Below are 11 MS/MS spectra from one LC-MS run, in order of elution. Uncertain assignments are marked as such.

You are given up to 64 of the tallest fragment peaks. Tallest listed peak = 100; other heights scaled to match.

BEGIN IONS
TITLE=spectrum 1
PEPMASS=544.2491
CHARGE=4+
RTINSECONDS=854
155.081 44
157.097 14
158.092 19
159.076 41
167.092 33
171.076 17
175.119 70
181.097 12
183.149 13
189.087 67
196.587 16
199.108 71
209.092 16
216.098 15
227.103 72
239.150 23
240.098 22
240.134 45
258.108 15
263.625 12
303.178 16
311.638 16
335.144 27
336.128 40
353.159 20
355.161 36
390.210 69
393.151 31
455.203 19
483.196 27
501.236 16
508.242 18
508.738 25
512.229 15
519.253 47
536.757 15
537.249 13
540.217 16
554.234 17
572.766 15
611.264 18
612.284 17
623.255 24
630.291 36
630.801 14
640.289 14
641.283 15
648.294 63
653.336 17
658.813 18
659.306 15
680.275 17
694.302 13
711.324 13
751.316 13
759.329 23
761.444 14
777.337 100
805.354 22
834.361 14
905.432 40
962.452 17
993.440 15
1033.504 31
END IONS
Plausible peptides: unidentified

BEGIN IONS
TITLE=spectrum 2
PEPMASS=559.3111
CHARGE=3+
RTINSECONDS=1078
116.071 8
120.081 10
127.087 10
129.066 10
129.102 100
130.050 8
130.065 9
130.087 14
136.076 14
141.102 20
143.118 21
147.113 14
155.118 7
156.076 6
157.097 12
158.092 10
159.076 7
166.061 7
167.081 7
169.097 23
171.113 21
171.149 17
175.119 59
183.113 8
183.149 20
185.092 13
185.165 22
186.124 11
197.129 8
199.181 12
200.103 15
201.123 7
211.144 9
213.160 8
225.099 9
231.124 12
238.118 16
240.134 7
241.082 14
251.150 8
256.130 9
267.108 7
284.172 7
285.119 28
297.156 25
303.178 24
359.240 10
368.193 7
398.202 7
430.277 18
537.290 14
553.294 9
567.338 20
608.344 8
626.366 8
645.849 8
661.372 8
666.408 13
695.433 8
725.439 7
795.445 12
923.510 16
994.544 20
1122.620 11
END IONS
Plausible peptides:
* KVASPAQAQEVHAALR [secure]
Bond coverage: 9 of 15
Peaks accounted for: 141.102 b3-H2O²⁺; 158.092 y1-NH3; 175.119 y1; 211.144 b2-NH3; 238.118 int. ASP-H2O; 256.130 int. ASP; 284.172 y5²⁺; 297.156 int. PAQ; 359.240 y3; 368.193 int. PAQA; 430.277 y4; 553.294 y10-NH3²⁺; 567.338 y5; 645.849 y12²⁺; 666.408 y6; 795.445 y7; 923.510 y8; 994.544 y9

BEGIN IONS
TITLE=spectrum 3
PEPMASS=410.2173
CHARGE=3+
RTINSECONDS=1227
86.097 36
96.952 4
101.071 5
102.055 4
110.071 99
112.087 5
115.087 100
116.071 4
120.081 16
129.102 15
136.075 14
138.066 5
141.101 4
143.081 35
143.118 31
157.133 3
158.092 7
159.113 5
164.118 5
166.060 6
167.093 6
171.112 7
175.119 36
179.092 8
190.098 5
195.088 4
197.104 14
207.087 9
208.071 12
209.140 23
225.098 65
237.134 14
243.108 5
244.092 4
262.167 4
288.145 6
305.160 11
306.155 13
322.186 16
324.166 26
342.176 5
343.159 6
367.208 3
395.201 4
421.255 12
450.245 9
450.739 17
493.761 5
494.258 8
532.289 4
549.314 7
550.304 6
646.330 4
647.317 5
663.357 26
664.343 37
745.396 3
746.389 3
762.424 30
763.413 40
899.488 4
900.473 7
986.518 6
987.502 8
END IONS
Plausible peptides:
* AAVSHVN[Deamidated]QVFR [favoured]
* AAVSHVNQ[Deamidated]VFR [outside chance]
Positional isomers that this scan does not fully resolve.
Peaks accounted for (top candidate): 101.071 imm(Q); 110.071 imm(H); 112.087 imm(R-NH3); 115.087 a2; 120.081 imm(F); 143.081 b2; 143.118 int. AV-CO; 158.092 y1-NH3; 171.112 int. AV; 175.119 y1; 197.104 int. SH-CO; 207.087 int. SH-H2O; 209.140 int. HV-CO; 225.098 int. SH; 237.134 int. HV; 244.092 int. N[Deamidated]Q; 305.160 y2-NH3; 322.186 y2; 324.166 y5-NH3²⁺; 343.159 int. VN[Deamidated]Q; 421.255 y3; 450.739 y7²⁺; 494.258 y8²⁺; 532.289 y4-NH3; 549.314 y4; 647.317 y5-NH3; 664.343 y5; 746.389 y6-NH3; 763.413 y6; 900.473 y7; 987.502 y8

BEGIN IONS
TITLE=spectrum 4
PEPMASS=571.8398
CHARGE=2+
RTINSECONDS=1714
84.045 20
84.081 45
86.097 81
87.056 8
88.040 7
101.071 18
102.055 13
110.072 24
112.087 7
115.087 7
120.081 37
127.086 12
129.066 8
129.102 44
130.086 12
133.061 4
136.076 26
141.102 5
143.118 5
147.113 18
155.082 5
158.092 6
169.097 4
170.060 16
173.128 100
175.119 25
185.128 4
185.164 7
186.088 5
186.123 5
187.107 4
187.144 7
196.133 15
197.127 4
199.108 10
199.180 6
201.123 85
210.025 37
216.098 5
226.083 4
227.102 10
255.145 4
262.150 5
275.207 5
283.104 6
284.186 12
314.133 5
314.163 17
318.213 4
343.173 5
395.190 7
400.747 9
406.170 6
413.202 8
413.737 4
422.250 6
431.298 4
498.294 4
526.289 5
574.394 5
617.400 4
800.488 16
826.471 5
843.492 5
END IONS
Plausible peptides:
* TVVPESVLK[Carbamyl]K [probable]
Bond coverage: 6 of 9
Peaks accounted for: 84.045 imm(E-H2O); 84.081 imm(K-NH3); 86.097 imm(L/I); 102.055 imm(E); 129.102 y1-H2O; 130.086 y1-NH3; 147.113 y1; 173.128 a2; 201.123 b2; 314.133 int. PES; 318.213 y2; 413.202 int. VPES; 413.737 y7-NH3²⁺; 422.250 y7²⁺; 431.298 y3; 498.294 a5; 526.289 b5; 617.400 y5; 826.471 y7-NH3; 843.492 y7

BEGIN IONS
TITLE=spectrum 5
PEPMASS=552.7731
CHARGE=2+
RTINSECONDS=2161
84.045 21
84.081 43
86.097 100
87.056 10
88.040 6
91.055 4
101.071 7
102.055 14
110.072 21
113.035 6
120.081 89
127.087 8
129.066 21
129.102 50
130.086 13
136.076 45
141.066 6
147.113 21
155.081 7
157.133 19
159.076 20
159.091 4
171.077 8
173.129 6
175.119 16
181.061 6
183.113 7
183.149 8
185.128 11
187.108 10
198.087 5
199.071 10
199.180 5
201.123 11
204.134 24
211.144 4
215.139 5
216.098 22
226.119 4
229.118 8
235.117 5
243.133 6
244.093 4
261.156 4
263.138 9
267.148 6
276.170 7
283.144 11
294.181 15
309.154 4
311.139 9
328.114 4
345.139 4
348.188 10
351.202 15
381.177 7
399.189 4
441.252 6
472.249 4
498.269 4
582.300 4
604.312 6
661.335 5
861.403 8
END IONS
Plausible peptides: unidentified

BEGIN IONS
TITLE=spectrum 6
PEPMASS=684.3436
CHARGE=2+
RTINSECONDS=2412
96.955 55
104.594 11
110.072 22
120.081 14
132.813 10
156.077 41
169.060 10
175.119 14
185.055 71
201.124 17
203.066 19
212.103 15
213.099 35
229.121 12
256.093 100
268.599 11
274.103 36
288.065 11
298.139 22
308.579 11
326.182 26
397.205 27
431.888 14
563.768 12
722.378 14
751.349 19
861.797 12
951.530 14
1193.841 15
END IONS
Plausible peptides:
* DSAISATPAEVLGH [probable]
Bond coverage: 6 of 13
Peaks accounted for: 110.072 imm(H); 156.077 y1; 185.055 b2-H2O; 201.124 int. IS; 203.066 b2; 213.099 y2; 256.093 b3-H2O; 274.103 b3; 298.139 int. PAE; 326.182 y3; 397.205 int. PAEV; 722.378 y7

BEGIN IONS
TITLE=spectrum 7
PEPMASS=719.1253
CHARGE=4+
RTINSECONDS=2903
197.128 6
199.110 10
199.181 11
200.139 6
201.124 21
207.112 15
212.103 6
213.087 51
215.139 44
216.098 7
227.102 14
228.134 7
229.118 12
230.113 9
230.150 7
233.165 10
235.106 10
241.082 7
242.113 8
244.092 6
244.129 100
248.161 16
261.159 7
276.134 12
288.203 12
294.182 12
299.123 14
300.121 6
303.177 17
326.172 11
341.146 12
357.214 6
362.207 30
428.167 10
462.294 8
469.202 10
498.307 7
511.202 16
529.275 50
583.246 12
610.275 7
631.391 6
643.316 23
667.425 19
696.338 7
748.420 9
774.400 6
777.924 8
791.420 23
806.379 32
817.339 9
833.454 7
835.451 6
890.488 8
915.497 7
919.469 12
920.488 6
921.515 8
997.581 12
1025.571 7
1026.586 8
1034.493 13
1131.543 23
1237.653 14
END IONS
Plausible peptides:
* FSPDQQNLIFQGDGYTTKEKLTLTK with an M+1 precursor [favoured]
Peaks accounted for: 207.112 a2; 230.150 y2-H2O; 235.106 b2; 248.161 y2; 462.294 y4; 777.924 y14²⁺; 817.339 b7; 833.454 y15-NH3²⁺; 915.497 y16²⁺

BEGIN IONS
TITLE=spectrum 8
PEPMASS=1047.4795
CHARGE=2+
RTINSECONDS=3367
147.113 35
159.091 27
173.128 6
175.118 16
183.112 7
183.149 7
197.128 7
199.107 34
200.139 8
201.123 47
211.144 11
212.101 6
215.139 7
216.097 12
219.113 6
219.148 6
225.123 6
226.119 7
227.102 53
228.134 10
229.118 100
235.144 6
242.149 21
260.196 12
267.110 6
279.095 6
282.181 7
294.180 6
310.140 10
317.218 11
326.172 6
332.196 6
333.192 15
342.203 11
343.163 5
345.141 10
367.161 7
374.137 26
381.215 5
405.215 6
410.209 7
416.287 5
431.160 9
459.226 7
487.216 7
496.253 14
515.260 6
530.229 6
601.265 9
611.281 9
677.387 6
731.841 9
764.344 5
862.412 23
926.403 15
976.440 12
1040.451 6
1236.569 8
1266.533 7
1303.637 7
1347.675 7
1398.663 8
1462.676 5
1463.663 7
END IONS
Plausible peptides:
* VEIPEPEM[Oxidation]INPM[Oxidation]ADYWK [favoured]
Peaks accounted for: 147.113 y1; 159.091 imm(W); 201.123 a2; 229.118 b2; 333.192 y2; 342.203 b3; 374.137 int. PEM[Oxidation]; 431.160 int. PM[Oxidation]AD; 496.253 y3; 601.265 int. PEM[Oxidation]IN; 611.281 y4; 862.412 y7-CH4SO; 926.403 y7; 1040.451 y8; 1236.569 y10-CH4SO

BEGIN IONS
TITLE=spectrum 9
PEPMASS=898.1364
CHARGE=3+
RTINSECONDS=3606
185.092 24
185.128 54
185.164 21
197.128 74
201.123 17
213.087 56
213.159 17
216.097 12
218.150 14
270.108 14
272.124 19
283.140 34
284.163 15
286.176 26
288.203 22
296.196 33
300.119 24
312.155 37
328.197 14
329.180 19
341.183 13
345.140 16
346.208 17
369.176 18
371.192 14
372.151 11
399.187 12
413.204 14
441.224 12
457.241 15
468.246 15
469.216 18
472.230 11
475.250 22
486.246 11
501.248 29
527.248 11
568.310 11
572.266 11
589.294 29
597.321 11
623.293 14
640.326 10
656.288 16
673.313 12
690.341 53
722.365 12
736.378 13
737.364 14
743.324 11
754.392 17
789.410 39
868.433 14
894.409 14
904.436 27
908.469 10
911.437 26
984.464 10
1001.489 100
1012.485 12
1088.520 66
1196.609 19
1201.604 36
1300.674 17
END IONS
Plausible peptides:
* IATPANWK[Carbamyl]VGDPVVISPDVTNEQAK [probable]
Bond coverage: 16 of 24
Peaks accounted for: 185.092 int. SP; 185.128 b2; 185.164 int. VI-CO; 197.128 int. PV; 201.123 y2-NH3; 213.087 int. DP; 213.159 int. VI; 216.097 int. TN; 218.150 y2; 270.108 int. GDP; 272.124 int. VGD; 283.140 int. PAN; 286.176 b3; 296.196 int. PVV; 300.119 int. SPD; 312.155 int. DPV; 328.197 y3-H2O; 329.180 y3-NH3; 341.183 int. ATPA; 345.140 int. TNE; 346.208 y3; 369.176 int. VGDP; 372.151 int. NEQ; 399.187 int. SPDV; 413.204 int. ISPD; 457.241 y4-H2O; 469.216 int. PANW; 472.230 int. NWK[Carbamyl]; 475.250 y4; 501.248 y9²⁺; 527.248 int. PDVTN; 568.310 b6; 572.266 y5-NH3; 589.294 y5; 656.288 int. PDVTNE; 673.313 y6-NH3; 690.341 y6; 736.378 b7-H2O; 737.364 b7-NH3; 754.392 b7; 789.410 y7; 904.436 y8; 908.469 b8-NH3; 984.464 y9-NH3; 1001.489 y9; 1088.520 y10; 1196.609 b11; 1201.604 y11; 1300.674 y12

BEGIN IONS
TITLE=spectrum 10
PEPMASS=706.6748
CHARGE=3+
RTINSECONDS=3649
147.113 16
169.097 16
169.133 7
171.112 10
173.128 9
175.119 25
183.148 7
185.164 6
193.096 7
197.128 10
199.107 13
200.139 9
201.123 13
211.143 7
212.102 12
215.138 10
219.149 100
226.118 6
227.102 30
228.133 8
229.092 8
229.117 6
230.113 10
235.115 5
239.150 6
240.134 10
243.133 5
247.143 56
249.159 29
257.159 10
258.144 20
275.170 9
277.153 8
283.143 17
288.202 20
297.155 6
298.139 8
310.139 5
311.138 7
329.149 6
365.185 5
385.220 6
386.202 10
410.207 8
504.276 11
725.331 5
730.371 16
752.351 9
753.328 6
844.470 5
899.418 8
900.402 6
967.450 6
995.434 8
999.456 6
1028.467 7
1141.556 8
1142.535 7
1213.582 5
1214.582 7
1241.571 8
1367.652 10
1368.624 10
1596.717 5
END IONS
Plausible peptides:
* VFYLGGNPEIEFPETQQK with a sodium ion in place of a proton (+21.982 Da) (unlocalised) [probable]
Peaks accounted for: 147.113 y1; 219.149 a2; 228.133 int. LGG; 229.092 int. GGN; 247.143 b2; 257.159 y2-H2O; 258.144 y2-NH3; 275.170 y2; 385.220 y3-H2O; 386.202 y3-NH3; 410.207 b3; 504.276 y4; 752.351 y6; 899.418 y7; 1028.467 y8; 1141.556 y9; 1367.652 y11; 1596.717 b14-H2O

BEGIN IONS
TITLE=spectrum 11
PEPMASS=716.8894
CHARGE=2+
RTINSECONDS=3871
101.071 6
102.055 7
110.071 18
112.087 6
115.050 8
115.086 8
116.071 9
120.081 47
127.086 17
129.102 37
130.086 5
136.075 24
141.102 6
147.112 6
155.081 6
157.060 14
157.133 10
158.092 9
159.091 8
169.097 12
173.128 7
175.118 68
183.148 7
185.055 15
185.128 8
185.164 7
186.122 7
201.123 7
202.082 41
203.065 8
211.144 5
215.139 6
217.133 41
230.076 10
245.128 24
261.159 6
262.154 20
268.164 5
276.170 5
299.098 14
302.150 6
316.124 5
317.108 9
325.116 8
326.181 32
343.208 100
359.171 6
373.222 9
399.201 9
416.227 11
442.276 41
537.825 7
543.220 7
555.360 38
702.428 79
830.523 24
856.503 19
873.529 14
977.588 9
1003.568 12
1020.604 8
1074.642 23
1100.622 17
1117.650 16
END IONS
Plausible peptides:
* SNNPFK[Carbamyl]FLVPAR [probable]
Bond coverage: 9 of 11
Peaks accounted for: 112.087 imm(R-NH3); 120.081 imm(F); 141.102 int. PA-CO; 158.092 y1-NH3; 169.097 int. PA; 175.118 y1; 185.055 b2-NH3; 202.082 b2; 217.133 int. PF-CO; 245.128 int. PF; 261.159 int. FL; 268.164 int. VPA; 299.098 b3-NH3; 316.124 b3; 326.181 y3-NH3; 343.208 y3; 359.171 int. NPF; 416.227 int. PFK[Carbamyl]; 442.276 y4; 543.220 b5-NH3; 555.360 y5; 702.428 y6; 856.503 y7-NH3; 873.529 y7; 1003.568 y8-NH3; 1020.604 y8; 1100.622 y9-NH3; 1117.650 y9

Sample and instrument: The peptides come from proteins digested with trypsin. Fragment ions were generated by HCD.